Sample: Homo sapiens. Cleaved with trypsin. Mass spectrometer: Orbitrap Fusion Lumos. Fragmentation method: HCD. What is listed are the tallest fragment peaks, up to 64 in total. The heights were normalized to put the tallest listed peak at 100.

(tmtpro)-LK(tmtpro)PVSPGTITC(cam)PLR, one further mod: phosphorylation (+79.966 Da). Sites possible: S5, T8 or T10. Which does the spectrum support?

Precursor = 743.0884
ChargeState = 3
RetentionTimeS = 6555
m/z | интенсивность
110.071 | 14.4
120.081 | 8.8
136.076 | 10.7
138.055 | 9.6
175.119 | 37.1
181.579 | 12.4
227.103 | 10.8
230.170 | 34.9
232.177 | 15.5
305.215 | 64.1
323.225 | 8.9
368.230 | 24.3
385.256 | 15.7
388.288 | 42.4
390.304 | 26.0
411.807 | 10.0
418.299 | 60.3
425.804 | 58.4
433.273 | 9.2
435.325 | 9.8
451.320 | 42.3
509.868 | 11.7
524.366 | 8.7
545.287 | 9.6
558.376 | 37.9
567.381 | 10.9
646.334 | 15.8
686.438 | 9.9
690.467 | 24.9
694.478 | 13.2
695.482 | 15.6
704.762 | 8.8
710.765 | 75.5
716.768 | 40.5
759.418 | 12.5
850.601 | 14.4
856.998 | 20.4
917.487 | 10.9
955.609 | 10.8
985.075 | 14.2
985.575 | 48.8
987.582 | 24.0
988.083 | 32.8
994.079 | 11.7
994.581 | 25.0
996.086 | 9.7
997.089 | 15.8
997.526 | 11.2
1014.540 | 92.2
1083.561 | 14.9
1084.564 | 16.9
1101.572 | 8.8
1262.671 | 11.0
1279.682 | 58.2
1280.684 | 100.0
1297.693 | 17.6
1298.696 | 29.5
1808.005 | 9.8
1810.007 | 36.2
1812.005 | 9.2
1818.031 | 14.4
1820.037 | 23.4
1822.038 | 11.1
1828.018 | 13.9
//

With the modification on S5 there is a fit to y8 at 917.487 and y9 at 1014.540; with it on T8 there is not. There is a fit between y5 at 646.334, y6 at 759.418 and y9 at 1014.540 and S5, and none between y5 at 646.334, y6 at 759.418 and y9 at 1014.540 and T10. The answer is S5, corresponding to (tmtpro)-LK(tmtpro)PVS(ph)PGTITC(cam)PLR.

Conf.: secure, 99%
Explained peaks:
1014.540	y9
305.215	intact tag
418.299	b1
425.804	b2++
1279.682	y12-H3PO4
558.376	b5-H3PO4++
175.119	y1
390.304	a1
368.230	y3-NH3
1084.564	y10-H3PO4 13C
646.334	y5
385.256	y3
1083.561	y10-H3PO4
850.601	b2
759.418	y6
917.487	y8
545.287	y4